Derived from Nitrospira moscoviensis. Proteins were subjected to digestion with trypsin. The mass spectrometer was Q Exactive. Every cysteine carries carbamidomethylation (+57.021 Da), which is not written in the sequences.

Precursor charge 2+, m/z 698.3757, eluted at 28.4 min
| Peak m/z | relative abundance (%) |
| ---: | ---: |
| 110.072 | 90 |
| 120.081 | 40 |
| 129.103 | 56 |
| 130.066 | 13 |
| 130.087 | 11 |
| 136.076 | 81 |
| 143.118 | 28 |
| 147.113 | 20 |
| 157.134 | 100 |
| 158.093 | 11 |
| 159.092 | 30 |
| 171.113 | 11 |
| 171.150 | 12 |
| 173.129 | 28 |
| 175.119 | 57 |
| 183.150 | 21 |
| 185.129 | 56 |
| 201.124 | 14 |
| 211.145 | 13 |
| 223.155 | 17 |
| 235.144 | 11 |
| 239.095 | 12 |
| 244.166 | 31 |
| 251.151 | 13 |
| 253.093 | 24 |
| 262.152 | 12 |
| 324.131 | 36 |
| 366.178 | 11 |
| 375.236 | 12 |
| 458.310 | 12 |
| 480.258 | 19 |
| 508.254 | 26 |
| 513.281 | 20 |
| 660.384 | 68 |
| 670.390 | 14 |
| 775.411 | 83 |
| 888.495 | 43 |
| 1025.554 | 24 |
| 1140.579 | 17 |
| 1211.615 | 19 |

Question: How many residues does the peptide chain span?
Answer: 12 residues long.

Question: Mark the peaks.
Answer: 110.072 is imm H, 157.134 is a2, 158.093 is y1-NH3, 159.092 is imm W, 173.129 is internal-LS-CO, 175.119 is y1, 185.129 is b2, 201.124 is internal-LS, 223.155 is internal-HI-CO, 251.151 is internal-HI, 253.093 is internal-DH, 262.152 is y2, 324.131 is internal-ADH, 366.178 is internal-DHI, 375.236 is y3, 480.258 is a5, 508.254 is b5, 513.281 is y8++, 660.384 is y5, 775.411 is y6, 888.495 is y7, 1025.554 is y8, 1140.579 is y9, 1211.615 is y10

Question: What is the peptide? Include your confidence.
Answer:
1) AIADHIDWVLSR: 99%

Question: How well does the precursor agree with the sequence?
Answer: Since the calculated m/z is 698.3726, the error works out to +4.4 ppm.

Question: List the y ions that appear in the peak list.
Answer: y1, y2, y3, y5, y6, y7, y8, y9 and y10.